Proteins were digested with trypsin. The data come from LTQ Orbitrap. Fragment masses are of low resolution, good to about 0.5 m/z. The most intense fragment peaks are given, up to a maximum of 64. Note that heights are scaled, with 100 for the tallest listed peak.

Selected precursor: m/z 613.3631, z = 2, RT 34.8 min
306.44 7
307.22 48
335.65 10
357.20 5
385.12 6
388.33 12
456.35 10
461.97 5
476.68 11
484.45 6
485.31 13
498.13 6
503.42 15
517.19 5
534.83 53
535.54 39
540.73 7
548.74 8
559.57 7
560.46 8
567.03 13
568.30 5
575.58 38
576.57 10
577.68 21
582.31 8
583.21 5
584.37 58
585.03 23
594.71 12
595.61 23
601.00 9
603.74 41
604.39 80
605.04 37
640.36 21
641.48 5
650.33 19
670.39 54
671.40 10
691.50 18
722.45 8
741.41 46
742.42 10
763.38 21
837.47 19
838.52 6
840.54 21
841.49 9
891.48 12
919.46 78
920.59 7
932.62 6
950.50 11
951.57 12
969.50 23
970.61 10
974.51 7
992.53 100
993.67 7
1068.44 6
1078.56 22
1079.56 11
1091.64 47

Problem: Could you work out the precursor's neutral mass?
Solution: The neutral mass is 1224.712 Da, from (m/z − 1.00728) × 2.

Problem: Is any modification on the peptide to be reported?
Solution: Yes. What should be reported: a heavy SILAC label on K1 and a heavy SILAC label on K11.

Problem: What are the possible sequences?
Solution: K(+6)VTQLDLDGPK(+6) [99%]

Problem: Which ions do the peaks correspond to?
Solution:
mz,ion
307.22,y3 or a3
604.39,parent-H2O^2
650.33,y6
691.50,b6
763.38,y7
891.48,y8
919.46,b8
920.59,b8 M+1
974.51,y9-H2O
992.53,y9
993.67,y9 M+1
1091.64,y10

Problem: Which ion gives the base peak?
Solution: The ion observed at m/z 992.53 is y9. It represents the last 9 residues (TQLDLDGPK), charge 1+.

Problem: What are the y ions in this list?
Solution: y6, y7, y8, y9 and y10.

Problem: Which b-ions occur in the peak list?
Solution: b6 and b8.

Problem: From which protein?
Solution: 28 kDa heat- and acid-stable phosphoprotein (Pdap1, Q3UHX2), residues 95 to 105.